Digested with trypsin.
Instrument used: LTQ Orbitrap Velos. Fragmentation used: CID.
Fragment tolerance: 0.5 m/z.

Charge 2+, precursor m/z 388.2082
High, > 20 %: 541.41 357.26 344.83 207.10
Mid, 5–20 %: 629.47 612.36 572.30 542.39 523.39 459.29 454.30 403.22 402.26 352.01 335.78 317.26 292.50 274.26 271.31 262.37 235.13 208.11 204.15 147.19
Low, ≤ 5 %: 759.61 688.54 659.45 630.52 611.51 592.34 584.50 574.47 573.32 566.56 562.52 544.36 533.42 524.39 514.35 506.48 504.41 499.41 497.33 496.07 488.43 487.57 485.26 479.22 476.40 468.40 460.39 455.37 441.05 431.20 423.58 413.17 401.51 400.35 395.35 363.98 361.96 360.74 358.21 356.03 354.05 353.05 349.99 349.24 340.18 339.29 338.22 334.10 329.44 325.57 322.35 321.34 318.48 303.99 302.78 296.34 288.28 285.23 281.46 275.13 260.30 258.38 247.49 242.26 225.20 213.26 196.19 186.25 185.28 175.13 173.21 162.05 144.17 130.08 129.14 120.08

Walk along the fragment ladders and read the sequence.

The precursor appears at m/z 388.2082 with charge 2+; its neutral mass is 774.402 Da.

The y-ion series, read from the C-terminus, with a start of 19.018 (water plus a proton):
y1 147.19: +128.17 = K/Q
y2 204.15: +56.96 = G
y3 317.26: +113.11 = L/I
y4 454.30: +137.04 = H
y5 541.41: +87.11 = S
Beyond the last y ion, up to the whole peptide (MH+): 234.00 = a mass that would fit A + Y, or F + S, or H + P, or M(+15.99) + S

The b ladder begins at 1.007 (a proton) and is read from the N-terminus:
b2 235.13: +234.12 = a mass that would fit A + Y, or F + S, or H + P, or M(+15.99) + S
b4 459.29: +224.16 = a mass that would fit H + S
b5 572.30: +113.01 = L/I
Interval from the last b ion to the full peptide (MH+ less H2O): 185.10 = a mass that would fit A + N, or G + K/Q

The steps fix [234.12]SHLG(K/Q), where a mass stands for residues that they leave open. Read L as L or I.

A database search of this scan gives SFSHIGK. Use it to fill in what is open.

SF accounts for the 234.12 gap (calc. 234.100).
Whole peptide: calculated 774.402 Da, measured 774.402.

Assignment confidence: very high
Peaks accounted for:
m/z 120.08: immonium F
m/z 130.08: y1-NH3
m/z 147.19: y1
m/z 204.15: y2
m/z 207.10: a2
m/z 235.13: b2
m/z 317.26: y3
m/z 344.83: y6^2+
m/z 454.30: y4
m/z 455.37: y4 13C
m/z 459.29: b4
m/z 460.39: b4 13C
m/z 523.39: y5-H2O
m/z 541.41: y5
m/z 542.39: y5 13C
m/z 572.30: b5
m/z 573.32: b5 13C
m/z 612.36: b6-NH3